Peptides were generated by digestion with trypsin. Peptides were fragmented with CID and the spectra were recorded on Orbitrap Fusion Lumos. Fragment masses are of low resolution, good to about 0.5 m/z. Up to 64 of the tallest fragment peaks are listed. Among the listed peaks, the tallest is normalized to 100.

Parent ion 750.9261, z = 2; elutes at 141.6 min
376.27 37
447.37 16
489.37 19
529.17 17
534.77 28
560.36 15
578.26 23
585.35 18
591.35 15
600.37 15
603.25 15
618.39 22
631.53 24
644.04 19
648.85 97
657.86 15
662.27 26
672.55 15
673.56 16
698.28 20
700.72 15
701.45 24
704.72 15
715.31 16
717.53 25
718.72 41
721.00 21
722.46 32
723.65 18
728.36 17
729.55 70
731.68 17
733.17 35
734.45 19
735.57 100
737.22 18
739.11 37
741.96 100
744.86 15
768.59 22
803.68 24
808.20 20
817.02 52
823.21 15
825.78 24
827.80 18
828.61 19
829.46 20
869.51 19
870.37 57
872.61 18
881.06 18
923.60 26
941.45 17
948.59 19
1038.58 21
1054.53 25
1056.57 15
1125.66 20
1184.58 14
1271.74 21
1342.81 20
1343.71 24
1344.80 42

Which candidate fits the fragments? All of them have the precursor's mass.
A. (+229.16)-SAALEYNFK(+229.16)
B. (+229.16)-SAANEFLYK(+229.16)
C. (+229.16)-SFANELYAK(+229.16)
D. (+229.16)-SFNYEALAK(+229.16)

Final answer: D, (+229.16)-SFNYEALAK(+229.16).

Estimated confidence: 99%
Ion assignments: 376.27 -> y1 | 447.37 -> y2 | 560.36 -> y3 | 631.53 -> y4 | 923.60 -> y6 | 1184.58 -> y8 | 578.26 -> b3 | 870.37 -> b5 | 941.45 -> b6 | 1054.53 -> b7 | 1125.66 -> b8 | 741.96 -> precursor-H2O++